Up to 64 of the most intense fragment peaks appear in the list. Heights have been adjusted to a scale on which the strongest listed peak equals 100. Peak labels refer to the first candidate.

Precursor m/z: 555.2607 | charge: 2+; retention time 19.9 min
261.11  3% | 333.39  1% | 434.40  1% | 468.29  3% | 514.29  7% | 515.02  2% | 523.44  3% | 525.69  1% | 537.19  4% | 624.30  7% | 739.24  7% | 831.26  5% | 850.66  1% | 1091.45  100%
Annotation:
ion	m/z
y3+	261.11
b4-H2O+	468.29
y5+	523.44
y6+	624.30
y7+	739.24
b7-H2O+	831.26
Proposed sequence: ELKN(deam)TM(ox)DGGK, 90%
Mods: deamidation on N4 and oxidation on M6; Chemical formula: C44H76N12O19S; Bond coverage: 4 of 9; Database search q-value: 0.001; Taxon: Nephila pilipes; Stretches of unproven order: E1-K3, M6-D7, G8-K10

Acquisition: The sample derives from Nephila pilipes. Conditions of this sample: material: dragline silk. The enzyme used for digestion was trypsin. The peptides were measured on LTQ Orbitrap. Fragment m/z values are accurate only to about 0.5.